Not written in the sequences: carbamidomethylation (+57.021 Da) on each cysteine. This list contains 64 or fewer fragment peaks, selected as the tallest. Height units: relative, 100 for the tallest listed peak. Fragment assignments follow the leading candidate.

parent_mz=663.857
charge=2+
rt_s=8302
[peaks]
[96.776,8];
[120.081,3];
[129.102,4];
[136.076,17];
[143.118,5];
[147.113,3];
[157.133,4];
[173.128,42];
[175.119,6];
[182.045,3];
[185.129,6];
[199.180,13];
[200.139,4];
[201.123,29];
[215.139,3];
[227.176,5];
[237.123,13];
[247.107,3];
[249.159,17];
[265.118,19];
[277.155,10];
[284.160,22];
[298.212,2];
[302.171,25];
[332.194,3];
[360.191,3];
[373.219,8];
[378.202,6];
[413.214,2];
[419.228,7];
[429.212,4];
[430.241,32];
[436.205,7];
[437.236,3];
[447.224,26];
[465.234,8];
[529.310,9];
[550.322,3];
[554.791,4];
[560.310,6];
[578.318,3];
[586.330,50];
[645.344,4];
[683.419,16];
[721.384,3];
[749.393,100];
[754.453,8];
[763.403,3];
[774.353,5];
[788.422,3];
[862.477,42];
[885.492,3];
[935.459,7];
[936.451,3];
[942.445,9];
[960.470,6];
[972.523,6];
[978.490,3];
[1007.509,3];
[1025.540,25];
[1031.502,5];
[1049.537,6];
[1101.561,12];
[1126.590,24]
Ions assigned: 749.39 (y7) | 586.33 (y6) | 173.13 (a2) | 862.48 (y8) | 430.24 (y4) | 201.12 (b2) | 447.22 (b4-H2O) | 1025.54 (y9) | 302.17 (b3) | 1126.59 (y10) | 284.16 (b3-H2O) | 265.12 (int(TY)) | 136.08 (immonium Y) | 249.16 (int(YI-CO)) | 237.12 (int(TY-CO)) | 277.16 (int(YI)) | 529.31 (y5) | 465.23 (b4) | 373.22 (y3) | 560.31 (b5-H2O) | 175.12 (y1) | 378.20 (int(LTY)) | 554.79 (y10-H2O(2+)) | 437.24 (a4) | 578.32 (b5) | 360.19 (int(LTY-H2O)) | 550.32 (a5) | 215.14 (int(LT)) | 247.11 (int(TY-H2O)) | 413.21 (y4-NH3)
Proposed peptide: SLTYIYGVGPTR, 99%
Modifications: none; Molecular formula: C61H95N15O18; Theoretical neutral mass: 1325.6980 Da; Intensity explained: 75%; Peptide ends: one end was not made by the enzyme; Stretches of unproven order: S1-L2, P10-T11

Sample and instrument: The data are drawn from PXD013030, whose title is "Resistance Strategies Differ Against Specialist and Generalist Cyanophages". Enzyme: trypsin. Run on Q Exactive, fragmented with HCD.